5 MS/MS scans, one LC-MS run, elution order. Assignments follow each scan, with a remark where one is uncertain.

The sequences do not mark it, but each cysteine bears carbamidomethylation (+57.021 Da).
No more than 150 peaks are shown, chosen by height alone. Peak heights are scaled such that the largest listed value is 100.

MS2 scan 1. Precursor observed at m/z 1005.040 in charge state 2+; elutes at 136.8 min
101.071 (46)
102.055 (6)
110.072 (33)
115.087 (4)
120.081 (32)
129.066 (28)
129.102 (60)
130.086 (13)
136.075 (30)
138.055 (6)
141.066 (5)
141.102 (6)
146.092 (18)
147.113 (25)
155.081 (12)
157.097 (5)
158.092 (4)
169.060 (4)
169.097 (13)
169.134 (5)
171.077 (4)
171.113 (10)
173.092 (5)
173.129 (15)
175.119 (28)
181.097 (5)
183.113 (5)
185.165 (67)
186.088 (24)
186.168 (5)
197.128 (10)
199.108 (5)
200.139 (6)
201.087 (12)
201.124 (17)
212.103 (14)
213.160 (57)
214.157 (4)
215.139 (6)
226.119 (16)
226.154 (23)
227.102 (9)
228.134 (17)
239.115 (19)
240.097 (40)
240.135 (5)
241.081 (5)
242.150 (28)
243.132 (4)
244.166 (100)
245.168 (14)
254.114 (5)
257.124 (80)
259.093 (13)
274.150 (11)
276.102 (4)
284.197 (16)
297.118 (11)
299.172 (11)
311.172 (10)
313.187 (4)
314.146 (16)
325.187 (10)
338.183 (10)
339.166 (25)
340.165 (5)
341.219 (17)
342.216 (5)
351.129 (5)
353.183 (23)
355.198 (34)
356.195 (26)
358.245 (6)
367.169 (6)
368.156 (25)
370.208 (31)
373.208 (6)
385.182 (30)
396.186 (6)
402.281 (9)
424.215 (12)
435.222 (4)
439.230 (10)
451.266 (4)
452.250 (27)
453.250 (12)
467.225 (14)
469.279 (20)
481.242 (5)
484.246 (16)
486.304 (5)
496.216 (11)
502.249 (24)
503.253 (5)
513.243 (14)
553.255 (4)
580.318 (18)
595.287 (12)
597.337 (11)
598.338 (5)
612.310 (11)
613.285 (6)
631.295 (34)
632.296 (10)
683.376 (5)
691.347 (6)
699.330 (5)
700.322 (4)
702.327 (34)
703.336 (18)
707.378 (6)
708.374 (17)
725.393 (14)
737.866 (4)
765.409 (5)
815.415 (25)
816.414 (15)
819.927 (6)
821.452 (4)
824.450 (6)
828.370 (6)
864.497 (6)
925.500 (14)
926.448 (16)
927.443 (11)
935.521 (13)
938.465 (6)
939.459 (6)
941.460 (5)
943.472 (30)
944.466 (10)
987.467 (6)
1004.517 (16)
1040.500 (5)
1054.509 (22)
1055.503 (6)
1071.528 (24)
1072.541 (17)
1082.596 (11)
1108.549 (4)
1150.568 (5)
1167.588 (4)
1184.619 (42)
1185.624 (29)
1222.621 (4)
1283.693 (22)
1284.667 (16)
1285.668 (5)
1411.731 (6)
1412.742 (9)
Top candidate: LVAGQQQVLQQLAEEEPK isolated at M+1 (confidence 0.90)
Monoisotopic mass: 2007.0637 Da; Matched intensity: 56%; Bonds covered: 16 of 17; Species: Homo sapiens
Annotated peaks: {"101.071": "imm(Q)", "102.055": "imm(E)", "129.102": "y1-H2O", "130.086": "y1-NH3", "147.113": "y1", "185.165": "a2", "186.168": "a2 M+1", "213.160": "b2", "226.154": "y2-H2O", "228.134": "VAG internal", "244.166": "y2", "245.168": "y2 M+1", "257.124": "AGQ internal", "284.197": "b3", "313.187": "QLA internal", "314.146": "GQQ internal", "341.219": "b4", "355.198": "y3-H2O", "356.195": "QQV internal", "370.208": "LQQ internal", "373.208": "y3", "385.182": "QQQ internal", "451.266": "b5-H2O", "452.250": "b5-NH3", "453.250": "b5-NH3 M+1", "469.279": "b5", "484.246": "y4-H2O", "502.249": "y4", "503.253": "y4 M+1", "580.318": "b6-NH3", "597.337": "b6", "598.338": "b6 M+1", "613.285": "y5-H2O", "631.295": "y5", "632.296": "y5 M+1", "702.327": "y6", "703.336": "y6 M+1", "707.378": "b7-H2O", "708.374": "b7-NH3", "725.393": "b7", "815.415": "y7", "816.414": "y7 M+1", "824.450": "b8", "926.448": "y8-NH3", "927.443": "y8-NH3 M+1", "943.472": "y8", "1054.509": "y9-NH3", "1055.503": "y9-NH3 M+1", "1071.528": "y9", "1072.541": "y9 M+1", "1167.588": "y10-NH3", "1184.619": "y10", "1185.624": "y10 M+1", "1283.693": "y11", "1411.731": "y12", "1412.742": "y12 M+1"}

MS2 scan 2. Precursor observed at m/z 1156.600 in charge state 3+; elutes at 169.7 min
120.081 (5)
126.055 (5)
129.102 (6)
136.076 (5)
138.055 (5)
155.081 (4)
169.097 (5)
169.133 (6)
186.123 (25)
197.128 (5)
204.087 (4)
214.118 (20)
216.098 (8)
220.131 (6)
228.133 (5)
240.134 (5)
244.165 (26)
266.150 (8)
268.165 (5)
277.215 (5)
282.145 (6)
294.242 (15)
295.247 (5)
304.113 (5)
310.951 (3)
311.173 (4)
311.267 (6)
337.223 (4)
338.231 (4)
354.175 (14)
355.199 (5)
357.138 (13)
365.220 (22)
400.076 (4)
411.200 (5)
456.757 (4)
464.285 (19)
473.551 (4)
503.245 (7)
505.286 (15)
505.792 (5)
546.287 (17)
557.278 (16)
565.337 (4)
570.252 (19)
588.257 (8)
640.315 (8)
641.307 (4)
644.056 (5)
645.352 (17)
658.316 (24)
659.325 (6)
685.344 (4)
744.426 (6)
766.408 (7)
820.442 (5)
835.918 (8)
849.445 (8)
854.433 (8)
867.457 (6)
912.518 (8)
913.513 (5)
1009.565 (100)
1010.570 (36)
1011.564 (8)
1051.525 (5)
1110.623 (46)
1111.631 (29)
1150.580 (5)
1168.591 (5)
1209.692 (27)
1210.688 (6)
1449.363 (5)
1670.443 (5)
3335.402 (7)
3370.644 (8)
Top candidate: NVSESAPPSFQTPVNTVSSTNLVTPPAVVSSQPK isolated at M+1 (confidence 0.90)
Monoisotopic mass: 3465.7627 Da; Matched intensity: 70%; Bonds covered: 10 of 33; Species: Homo sapiens
Annotated peaks: {"120.081": "imm(F)", "129.102": "y1-H2O", "169.097": "AP internal", "169.133": "PV-CO internal", "186.123": "a2", "197.128": "PV internal", "214.118": "b2", "216.098": "NT internal", "228.133": "NL internal", "244.165": "y2", "266.150": "APP internal", "268.165": "PAV internal", "282.145": "PPS internal", "304.113": "SES internal", "311.173": "PVN internal", "355.199": "y3-NH3", "365.220": "PPAV internal", "456.757": "y9++", "464.285": "PPAVV internal", "505.286": "y10++", "505.792": "y10++ M+1", "546.287": "y5", "570.252": "b6-H2O", "588.257": "b6", "645.352": "y6", "658.316": "PPSFQT internal", "659.325": "PPSFQT internal M+1", "744.426": "y7", "912.518": "y9", "1009.565": "y10", "1010.570": "y10 M+1", "1011.564": "y10 M+2", "1110.623": "y11", "1111.631": "y11 M+1", "1150.580": "precursor-NH3+++", "1209.692": "y12", "1210.688": "y12 M+1"}

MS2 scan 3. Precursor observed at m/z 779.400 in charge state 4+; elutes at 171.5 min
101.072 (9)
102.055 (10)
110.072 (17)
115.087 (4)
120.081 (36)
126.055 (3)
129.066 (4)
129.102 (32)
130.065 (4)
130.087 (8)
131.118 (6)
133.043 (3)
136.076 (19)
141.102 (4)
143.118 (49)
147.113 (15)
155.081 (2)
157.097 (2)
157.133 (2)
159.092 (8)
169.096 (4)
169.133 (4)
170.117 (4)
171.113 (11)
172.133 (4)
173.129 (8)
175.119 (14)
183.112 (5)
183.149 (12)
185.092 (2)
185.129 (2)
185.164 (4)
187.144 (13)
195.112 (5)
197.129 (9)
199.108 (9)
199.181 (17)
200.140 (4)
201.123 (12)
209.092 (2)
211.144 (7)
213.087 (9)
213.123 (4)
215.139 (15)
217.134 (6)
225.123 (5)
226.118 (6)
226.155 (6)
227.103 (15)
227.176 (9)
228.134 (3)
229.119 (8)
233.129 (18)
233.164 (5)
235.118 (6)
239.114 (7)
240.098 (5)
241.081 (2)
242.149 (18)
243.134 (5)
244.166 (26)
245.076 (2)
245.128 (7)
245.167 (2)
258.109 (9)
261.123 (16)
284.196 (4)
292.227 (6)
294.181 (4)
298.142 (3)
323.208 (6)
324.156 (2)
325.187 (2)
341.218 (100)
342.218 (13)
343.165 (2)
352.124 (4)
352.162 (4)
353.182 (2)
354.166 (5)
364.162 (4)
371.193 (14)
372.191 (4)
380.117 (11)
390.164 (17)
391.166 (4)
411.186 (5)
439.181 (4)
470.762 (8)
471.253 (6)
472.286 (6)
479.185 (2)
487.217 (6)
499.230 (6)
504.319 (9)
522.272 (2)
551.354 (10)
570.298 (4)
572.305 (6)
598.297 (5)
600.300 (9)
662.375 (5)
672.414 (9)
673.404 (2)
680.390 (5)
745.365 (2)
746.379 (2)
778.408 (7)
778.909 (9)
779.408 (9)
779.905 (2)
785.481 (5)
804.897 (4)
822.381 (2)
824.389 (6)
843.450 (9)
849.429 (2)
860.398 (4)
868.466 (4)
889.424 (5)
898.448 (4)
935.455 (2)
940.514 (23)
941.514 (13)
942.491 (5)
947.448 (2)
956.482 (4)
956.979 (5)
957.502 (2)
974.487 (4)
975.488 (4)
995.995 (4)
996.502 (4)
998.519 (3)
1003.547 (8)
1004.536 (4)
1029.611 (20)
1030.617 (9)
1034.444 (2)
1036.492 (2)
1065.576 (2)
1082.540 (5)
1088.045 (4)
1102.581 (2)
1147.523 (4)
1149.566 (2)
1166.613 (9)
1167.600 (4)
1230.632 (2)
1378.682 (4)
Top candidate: GILQELFLNKESPHEPDPEPYEPIPPK isolated at M+1 (confidence 0.70); or GILQELFLN[Deamidated]KESPHEPDPEPYEPIPPK (confidence 0.10); or GILQ[Deamidated]ELFLNKESPHEPDPEPYEPIPPK (confidence 0.05)
Species: Homo sapiens
Annotated peaks for the leading candidate: {"101.072": "imm(Q)", "102.055": "imm(E)", "110.072": "imm(H)", "120.081": "imm(F)", "129.102": "y1-H2O", "130.087": "y1-NH3", "136.076": "imm(Y)", "143.118": "a2", "147.113": "y1", "171.113": "b2", "226.155": "y2-H2O", "244.166": "y2", "245.167": "y2 M+1", "284.196": "b3", "323.208": "y3-H2O", "324.156": "PEP internal", "341.218": "y3", "353.182": "LQE-H2O internal", "364.162": "PHE internal", "371.193": "LQE internal", "390.164": "EPY internal", "391.166": "EPY internal M+1", "439.181": "EPDP internal", "470.762": "y8++", "479.185": "HEPD internal", "487.217": "PEPY internal", "551.354": "y5", "600.300": "PYEPI internal", "662.375": "y6-H2O", "680.390": "y6", "745.365": "y13-H2O++", "843.450": "y7", "868.466": "b15++", "940.514": "y8", "941.514": "y8 M+1", "974.487": "b17++", "1149.566": "y10-NH3", "1166.613": "y10", "1378.682": "y12"}

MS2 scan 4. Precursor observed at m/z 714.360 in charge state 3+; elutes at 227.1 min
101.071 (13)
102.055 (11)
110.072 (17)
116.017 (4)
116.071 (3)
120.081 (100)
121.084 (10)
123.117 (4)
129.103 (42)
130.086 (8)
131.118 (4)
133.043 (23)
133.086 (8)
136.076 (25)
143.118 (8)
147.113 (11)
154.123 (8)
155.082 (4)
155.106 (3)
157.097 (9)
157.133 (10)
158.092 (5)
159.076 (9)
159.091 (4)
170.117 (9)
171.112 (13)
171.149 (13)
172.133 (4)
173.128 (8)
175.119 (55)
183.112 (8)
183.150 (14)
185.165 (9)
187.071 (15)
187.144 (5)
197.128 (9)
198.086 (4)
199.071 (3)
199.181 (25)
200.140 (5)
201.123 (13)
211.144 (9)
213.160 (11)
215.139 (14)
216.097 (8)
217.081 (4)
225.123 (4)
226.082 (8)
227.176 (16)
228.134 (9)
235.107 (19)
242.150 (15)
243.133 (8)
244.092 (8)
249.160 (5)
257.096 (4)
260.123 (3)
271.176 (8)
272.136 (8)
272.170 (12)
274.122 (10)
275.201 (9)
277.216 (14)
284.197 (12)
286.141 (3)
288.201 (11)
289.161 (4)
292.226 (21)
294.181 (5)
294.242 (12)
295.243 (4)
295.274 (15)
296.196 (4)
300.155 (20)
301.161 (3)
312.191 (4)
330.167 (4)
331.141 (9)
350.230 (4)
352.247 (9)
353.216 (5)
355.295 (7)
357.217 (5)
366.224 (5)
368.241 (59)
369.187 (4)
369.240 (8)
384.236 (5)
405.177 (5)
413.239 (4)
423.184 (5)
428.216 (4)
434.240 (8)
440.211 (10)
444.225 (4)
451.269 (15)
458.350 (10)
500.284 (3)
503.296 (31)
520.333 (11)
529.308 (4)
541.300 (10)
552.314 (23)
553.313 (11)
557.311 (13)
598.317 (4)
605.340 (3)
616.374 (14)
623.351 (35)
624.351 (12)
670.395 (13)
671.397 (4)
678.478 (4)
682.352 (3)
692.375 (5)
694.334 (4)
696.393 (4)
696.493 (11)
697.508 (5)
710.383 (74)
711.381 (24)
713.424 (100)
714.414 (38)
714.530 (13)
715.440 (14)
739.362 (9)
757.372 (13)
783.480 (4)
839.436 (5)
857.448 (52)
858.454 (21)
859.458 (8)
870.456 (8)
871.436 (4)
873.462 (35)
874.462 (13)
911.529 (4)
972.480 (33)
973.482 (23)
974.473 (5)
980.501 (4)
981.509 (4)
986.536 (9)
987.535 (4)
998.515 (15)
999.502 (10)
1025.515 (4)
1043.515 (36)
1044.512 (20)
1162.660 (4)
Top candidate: LGELQSELAGVADFSATYLR isolated at M+1 (confidence 0.90)
Monoisotopic mass: 2139.0848 Da; Matched intensity: 49%; Bonds covered: 16 of 19; Species: Homo sapiens
Annotated peaks: {"101.071": "imm(Q)", "102.055": "imm(E)", "120.081": "imm(F)", "121.084": "imm(F) M+1", "129.103": "GV-CO internal", "136.076": "imm(Y)", "143.118": "a2", "157.097": "GV internal", "158.092": "y1-NH3", "159.076": "SA internal", "171.112": "b2", "175.119": "y1", "187.071": "GE internal", "198.086": "QS-H2O internal", "199.071": "SE-H2O internal", "215.139": "EL-CO internal", "216.097": "QS internal", "217.081": "SE internal", "225.123": "EL-H2O internal", "228.134": "AGV internal", "235.107": "FS internal", "242.150": "LQ internal", "243.133": "EL internal", "260.123": "SAT internal", "271.176": "y2-NH3", "286.141": "VAD internal", "288.201": "y2", "300.155": "b3", "301.161": "b3 M+1", "330.167": "SEL internal", "413.239": "b4", "423.184": "SATY internal", "428.216": "GELQ internal", "434.240": "y3-NH3", "451.269": "y3", "541.300": "b5", "552.314": "y4", "553.313": "y4 M+1", "605.340": "y5-H2O", "623.351": "y5", "624.351": "y5 M+1", "710.383": "y6", "711.381": "y6 M+1", "739.362": "b7-H2O", "757.372": "b7", "839.436": "y7-H2O", "857.448": "y7", "858.454": "y7 M+1", "859.458": "y7 M+2", "870.456": "b8", "972.480": "y8", "973.482": "y8 M+1", "980.501": "b10-H2O", "981.509": "b10-H2O M+1", "998.515": "b10", "1043.515": "y9", "1044.512": "y9 M+1"}

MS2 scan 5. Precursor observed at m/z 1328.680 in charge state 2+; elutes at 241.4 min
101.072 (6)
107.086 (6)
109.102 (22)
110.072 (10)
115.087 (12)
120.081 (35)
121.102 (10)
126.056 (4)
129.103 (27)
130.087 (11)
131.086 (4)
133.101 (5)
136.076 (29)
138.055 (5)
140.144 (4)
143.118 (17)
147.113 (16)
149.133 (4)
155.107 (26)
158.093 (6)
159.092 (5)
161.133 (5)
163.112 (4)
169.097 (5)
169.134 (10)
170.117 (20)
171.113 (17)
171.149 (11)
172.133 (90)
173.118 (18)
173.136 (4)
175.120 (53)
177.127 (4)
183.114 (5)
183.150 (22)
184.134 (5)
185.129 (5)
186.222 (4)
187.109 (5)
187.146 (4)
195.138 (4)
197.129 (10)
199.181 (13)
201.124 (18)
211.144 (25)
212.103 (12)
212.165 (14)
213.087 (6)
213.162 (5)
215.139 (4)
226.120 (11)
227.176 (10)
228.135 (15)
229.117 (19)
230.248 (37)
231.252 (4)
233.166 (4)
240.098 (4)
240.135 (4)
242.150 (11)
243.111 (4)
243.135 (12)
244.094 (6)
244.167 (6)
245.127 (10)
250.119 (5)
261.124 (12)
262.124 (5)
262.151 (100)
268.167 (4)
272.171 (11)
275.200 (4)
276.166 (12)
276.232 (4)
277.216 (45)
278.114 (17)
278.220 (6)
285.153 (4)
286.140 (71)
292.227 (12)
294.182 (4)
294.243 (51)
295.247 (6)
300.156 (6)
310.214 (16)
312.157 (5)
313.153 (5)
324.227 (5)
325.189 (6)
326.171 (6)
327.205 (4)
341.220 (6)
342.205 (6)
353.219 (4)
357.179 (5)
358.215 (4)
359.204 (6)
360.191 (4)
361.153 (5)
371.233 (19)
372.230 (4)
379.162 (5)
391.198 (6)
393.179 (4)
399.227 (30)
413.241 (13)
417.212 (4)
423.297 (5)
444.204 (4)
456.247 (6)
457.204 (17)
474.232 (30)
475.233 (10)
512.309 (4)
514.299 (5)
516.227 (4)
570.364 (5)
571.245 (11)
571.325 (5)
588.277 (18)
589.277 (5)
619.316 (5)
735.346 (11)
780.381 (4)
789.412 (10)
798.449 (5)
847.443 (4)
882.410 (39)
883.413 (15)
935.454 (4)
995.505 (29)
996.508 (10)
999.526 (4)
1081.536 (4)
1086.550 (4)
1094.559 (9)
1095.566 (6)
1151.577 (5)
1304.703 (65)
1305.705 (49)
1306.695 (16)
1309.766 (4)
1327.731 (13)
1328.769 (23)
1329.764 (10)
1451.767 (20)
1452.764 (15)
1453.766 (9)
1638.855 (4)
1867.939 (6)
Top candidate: AVDLLNYTQ[Deamidated]WFPIVIFFNPDSR (confidence 0.90); or AVDLLNYTQWFPIVIFFNPDSR isolated at M+1 (confidence 0.05)
The extra dalton could be deamidation or an isotope peak.
Monoisotopic mass: 2655.3373 Da; Matched intensity: 53%; Bonds covered: 15 of 21; Species: Homo sapiens
Annotated peaks for the leading candidate: {"120.081": "imm(F)", "136.076": "imm(Y)", "143.118": "a2", "158.093": "y1-NH3", "159.092": "imm(W)", "171.113": "b2", "175.120": "y1", "183.150": "PI-CO internal", "199.181": "LL-CO internal", "201.124": "DL-CO internal", "211.144": "PI internal", "212.103": "NP internal", "213.087": "PD internal", "213.162": "IV internal", "227.176": "LL internal", "228.135": "LN internal", "229.117": "DL internal", "245.127": "y2-NH3", "250.119": "NY-CO internal", "262.151": "y2", "278.114": "NY internal", "286.140": "b3", "310.214": "PIV internal", "341.220": "LLN internal", "342.205": "DLL internal", "358.215": "FPI internal", "361.153": "NYT-H2O internal", "371.233": "a4", "379.162": "NYT internal", "391.198": "LNY internal", "399.227": "b4", "423.297": "PIVI internal", "456.247": "DLLN internal", "457.204": "y4-NH3", "474.232": "y4", "475.233": "y4 M+1", "512.309": "b5", "570.364": "PIVIF internal", "571.245": "y5-NH3", "588.277": "y5", "589.277": "y5 M+1", "735.346": "y6", "789.412": "b7", "882.410": "y7", "883.413": "y7 M+1", "995.505": "y8", "996.508": "y8 M+1", "1094.559": "y9", "1095.566": "y9 M+1", "1304.703": "y11", "1305.705": "y11 M+1", "1451.767": "y12", "1452.764": "y12 M+1", "1453.766": "y12 M+2", "1867.939": "y15"}

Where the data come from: The sample was prepared from Homo sapiens. The proteins underwent trypsin digestion. Ion dissociation was performed by HCD.